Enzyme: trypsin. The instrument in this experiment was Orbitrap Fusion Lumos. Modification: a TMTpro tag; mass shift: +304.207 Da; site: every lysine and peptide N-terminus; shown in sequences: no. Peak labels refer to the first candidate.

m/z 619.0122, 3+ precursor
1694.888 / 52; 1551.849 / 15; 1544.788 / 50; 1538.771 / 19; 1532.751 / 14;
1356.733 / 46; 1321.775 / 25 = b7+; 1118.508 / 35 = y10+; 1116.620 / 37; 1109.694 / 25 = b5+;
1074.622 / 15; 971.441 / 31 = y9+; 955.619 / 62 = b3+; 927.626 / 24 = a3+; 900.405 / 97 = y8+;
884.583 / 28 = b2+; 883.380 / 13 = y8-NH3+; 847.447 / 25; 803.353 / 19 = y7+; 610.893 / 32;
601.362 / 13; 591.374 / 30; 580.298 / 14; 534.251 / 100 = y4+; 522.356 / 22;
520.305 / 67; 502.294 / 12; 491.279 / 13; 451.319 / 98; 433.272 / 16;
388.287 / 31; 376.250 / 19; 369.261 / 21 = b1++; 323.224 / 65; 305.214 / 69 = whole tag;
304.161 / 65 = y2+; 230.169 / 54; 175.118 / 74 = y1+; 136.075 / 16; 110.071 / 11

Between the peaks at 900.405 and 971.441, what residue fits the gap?
For a gap of 71.036, the match is alanine (A), with residue mass 71.037.

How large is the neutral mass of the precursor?
In daltons, 1854.015, from (m/z − 1.00728) × 3.

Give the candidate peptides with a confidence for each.
KFAPGPDTEER (confident, 99%)

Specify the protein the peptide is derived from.
Thiamine-triphosphatase (Thtpa, Q8JZL3), residues 11 to 21.

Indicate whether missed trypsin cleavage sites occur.
The number of missed sites is 1: after K1.

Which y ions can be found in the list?
y1, y2, y4, y7, y8, y9 and y10.